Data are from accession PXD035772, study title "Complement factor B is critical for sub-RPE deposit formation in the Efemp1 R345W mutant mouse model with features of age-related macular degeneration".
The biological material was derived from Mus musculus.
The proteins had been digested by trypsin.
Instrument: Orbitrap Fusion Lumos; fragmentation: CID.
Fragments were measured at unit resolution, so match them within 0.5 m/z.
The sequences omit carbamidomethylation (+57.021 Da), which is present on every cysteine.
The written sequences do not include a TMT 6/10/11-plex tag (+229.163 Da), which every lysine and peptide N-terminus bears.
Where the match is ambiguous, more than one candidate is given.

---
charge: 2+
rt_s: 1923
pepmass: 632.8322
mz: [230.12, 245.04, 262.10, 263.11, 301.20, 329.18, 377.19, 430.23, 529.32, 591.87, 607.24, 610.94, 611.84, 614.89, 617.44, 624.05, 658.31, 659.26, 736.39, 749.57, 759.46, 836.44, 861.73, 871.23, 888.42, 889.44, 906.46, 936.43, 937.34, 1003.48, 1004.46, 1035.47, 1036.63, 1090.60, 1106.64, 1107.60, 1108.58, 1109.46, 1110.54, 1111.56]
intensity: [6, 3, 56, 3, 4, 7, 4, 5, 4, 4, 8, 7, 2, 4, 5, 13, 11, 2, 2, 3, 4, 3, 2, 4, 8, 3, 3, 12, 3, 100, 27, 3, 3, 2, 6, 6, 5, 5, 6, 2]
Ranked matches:
#1 VTVETEDSR (high)
Elemental formula: C49[13C]4H90N13[15N]O21 | Theoretical neutral mass: 1263.6510 Da | Explained intensity: 77% | Bonds covered: 8 of 8 | Protein match: Myosin-3 (Myh3, P13541) | Residues: 60-68 | Order taken from the database: none
Fragment annotation:
y2	262.10
y3	377.19
y5	607.24
y6	736.39
y8	936.43
b1	329.18
b2	430.23
b3	529.32
b4	658.31
b5	759.46
b6	888.42
b7	1003.48
b8	1090.60
y2-NH3	245.04
a1	301.20
prec-H2O^2+	624.05
b4 M+1	659.26
b6 M+1	889.44
y8 M+1	937.34
b7 M+1	1004.46